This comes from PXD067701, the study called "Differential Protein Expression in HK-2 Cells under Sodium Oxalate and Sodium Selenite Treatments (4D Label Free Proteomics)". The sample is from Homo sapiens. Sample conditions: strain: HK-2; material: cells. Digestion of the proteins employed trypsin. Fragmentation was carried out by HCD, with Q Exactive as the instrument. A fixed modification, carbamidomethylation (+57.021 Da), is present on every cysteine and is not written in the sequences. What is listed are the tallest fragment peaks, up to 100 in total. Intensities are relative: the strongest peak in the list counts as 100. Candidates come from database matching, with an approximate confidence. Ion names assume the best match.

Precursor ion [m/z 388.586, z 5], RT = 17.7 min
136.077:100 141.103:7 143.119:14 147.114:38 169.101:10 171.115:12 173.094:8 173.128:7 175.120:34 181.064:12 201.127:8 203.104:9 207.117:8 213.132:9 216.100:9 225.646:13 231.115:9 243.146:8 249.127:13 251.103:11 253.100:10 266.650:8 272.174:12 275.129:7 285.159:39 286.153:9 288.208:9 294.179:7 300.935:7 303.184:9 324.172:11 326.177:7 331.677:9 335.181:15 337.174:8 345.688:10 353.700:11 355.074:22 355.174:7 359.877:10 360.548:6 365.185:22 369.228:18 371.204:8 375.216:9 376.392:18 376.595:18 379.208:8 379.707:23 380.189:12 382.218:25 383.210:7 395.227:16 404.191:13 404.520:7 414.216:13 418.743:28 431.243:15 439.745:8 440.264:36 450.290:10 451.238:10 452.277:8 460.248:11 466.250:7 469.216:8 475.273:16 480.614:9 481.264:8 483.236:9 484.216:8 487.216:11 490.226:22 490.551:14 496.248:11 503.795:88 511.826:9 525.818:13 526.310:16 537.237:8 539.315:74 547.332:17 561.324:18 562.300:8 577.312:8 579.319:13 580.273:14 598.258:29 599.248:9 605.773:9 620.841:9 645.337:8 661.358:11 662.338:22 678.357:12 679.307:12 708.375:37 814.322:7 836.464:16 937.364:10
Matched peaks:
147.114  y(1)
294.179  y(2)
395.227  y(3)
266.650  y(4)^2+
335.181  y(5)^2+
537.237  y(9)^2+
605.773  y(10)^2+
679.307  y(11)^2+
171.115  b(2)
285.159  b(3)
382.218  b(4)
598.258  b(16)^3+
326.177  y(5)-18^2+
365.185  b(4)-17
143.119  a(2)
Possible peptides:
  LGNPAEFHDSSDHHTFK (confidence 99%)
Matched intensity: 17%
Bonds covered: 11 of 16
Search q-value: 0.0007
Observed mass: 1937.894 Da
Specificity: one end was not made by the enzyme